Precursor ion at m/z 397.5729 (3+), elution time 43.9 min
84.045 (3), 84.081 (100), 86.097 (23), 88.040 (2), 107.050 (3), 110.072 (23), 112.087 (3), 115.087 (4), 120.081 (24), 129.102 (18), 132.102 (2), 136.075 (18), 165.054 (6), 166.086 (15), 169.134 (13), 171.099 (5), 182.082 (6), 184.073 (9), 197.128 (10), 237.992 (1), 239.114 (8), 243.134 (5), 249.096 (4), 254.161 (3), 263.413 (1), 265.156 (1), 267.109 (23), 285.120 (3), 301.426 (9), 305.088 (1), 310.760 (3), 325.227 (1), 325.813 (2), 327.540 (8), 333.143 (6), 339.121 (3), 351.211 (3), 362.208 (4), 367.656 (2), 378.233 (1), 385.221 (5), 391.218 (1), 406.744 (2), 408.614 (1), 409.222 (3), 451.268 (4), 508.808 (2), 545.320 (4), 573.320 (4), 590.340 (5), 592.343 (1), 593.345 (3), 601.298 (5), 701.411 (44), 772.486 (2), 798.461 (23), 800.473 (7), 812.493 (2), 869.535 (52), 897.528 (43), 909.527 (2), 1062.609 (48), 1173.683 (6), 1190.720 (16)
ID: KPYRGVKPVF
Posterior probability: 99%
Close rivals: nothing close
Modified residues: none; Calculated monoisotopic mass: 1189.6972 Da; Precursor mass error: -0.2 ppm; Explained intensity: 40%; From protein: TBC1 domain family member 23 (TBC1D23, Q9NUY8); Order not fixed by the main ion series: P2-R4, G5-V6
Interpreted peaks:
84.08 → immonium K-NH3
1062.61 → y(9)
701.41 → b(6)
120.08 → immonium F
136.08 → immonium Y
166.09 → y(1)
545.32 → b(4)
362.21 → y(3)
112.09 → immonium R-NH3
351.21 → b(6)++
406.74 → b(7)-NH3++
909.53 → b(8)-NH3
265.16 → y(2)

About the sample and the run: The sample under study is from Homo sapiens. Experimental condition: extract: MHC class I immunoprecipitated peptides. The peptides were measured without protease digestion. These spectra were measured on orbitrap.